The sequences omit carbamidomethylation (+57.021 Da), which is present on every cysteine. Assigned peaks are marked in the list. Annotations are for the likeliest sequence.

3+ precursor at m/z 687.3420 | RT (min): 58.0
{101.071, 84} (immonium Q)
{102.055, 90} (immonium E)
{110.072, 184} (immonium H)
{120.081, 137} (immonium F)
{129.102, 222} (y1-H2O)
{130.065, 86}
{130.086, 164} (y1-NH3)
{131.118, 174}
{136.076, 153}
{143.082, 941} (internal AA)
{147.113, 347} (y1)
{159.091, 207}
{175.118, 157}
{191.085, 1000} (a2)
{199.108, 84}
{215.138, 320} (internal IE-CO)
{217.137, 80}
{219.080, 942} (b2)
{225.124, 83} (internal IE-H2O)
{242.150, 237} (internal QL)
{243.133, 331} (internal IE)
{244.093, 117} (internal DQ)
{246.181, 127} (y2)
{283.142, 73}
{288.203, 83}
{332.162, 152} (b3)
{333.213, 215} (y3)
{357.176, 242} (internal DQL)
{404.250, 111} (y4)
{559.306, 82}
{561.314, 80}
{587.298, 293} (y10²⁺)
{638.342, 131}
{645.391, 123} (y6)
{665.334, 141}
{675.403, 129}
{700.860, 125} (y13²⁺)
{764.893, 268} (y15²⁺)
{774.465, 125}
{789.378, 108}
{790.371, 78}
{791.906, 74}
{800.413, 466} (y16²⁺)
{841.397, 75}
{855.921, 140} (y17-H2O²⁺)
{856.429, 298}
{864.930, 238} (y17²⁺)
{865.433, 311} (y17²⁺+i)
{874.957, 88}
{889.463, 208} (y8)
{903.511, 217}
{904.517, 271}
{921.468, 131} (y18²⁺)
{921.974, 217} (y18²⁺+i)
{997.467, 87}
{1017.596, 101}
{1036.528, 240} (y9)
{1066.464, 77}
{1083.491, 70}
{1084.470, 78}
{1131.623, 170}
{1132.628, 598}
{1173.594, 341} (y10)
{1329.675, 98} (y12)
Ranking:
  SMIEAGAAGVHFEDQLASVK (confident, 99%)
PTMs: none | Chemical formula: C89H142N24O30S | Calculated monoisotopic mass: 2059.0044 Da | Bond coverage: 14 of 19 | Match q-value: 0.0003 | Observed mass: 2059.004 Da

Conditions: The protease used was trypsin.